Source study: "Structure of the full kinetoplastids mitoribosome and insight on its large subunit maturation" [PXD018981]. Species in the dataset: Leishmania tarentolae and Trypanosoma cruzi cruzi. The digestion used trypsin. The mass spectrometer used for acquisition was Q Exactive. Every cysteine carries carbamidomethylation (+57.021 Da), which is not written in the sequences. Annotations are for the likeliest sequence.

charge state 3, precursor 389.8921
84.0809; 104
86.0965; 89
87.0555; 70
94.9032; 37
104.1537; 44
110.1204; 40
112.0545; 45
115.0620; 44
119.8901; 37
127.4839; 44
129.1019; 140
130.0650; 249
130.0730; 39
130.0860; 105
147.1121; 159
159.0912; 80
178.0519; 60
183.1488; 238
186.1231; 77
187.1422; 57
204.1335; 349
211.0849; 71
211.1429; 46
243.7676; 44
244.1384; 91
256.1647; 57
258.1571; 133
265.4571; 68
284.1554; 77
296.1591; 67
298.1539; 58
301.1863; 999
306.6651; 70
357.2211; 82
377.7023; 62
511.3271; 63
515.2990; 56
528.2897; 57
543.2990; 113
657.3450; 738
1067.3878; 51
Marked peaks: 147.1121 y1; 204.1335 y2; 301.1863 y3; 511.3271 y5; 256.1647 y5^2; 244.1384 b2; 357.2211 b3; 543.2990 b4; 657.3450 b5; 377.7023 b6^2; 129.1019 y1-H2O; 130.0860 y1-NH3; 186.1231 y2-H2O; 183.1488 PI-CO internal; 211.1429 PI internal; 84.0809 immonium K-NH3; 86.0965 immonium L/I; 87.0555 immonium N; 159.0912 immonium W
Likeliest peptide: SRLWNPIPGK, probability 0.99
Modified residues: none
Elemental formula: C54H86N16O13
Bonds covered: 8 of 9
Protein match: Ribosomal protein L23 (ECC02_003603, A0A7J6Y9U7)
Residues the ladder does not order: S1-R2